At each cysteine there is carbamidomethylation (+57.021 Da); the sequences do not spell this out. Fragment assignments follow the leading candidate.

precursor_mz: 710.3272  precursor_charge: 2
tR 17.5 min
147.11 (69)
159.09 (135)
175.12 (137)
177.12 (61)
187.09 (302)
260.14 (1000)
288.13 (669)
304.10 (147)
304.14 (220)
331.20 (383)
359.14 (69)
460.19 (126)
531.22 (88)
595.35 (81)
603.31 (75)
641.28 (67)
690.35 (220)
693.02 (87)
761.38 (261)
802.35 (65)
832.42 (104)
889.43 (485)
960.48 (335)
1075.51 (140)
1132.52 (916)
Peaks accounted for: y1 = 147.11, imm W = 159.09, a2 = 260.14, b2 = 288.13, y3 = 331.20, int. WGD = 359.14, b4 = 460.19, b5 = 531.22, y7 = 603.31, b7-H2O = 641.28, y8 = 690.35, y9 = 761.38, y10 = 832.42, y11 = 889.43, y12 = 960.48, y13 = 1075.51, y14 = 1132.52
Suggested sequence: TWGDAGAASGGGTPSK, probability 99%
Mods: none
Molecular formula: C59H90N18O23
Theoretical neutral mass: 1418.6426 Da
Precursor mass error: -2.0 ppm
Explained intensity: 82%
From protein: Protein kinase, cAMP-dependent, regulatory, type II, beta (PRKAR2B, B0JYK4)
Location: 57-72
Species: Bos taurus
Order not shown by the fragments: T1-W2, G10-T13, P14-S15

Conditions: Species: Bos taurus. The sample: material: anterior pituitary; time: 21 weeks of age. Proteolysis: trypsin. Precursors were fragmented using HCD; instrument: Q Exactive HF.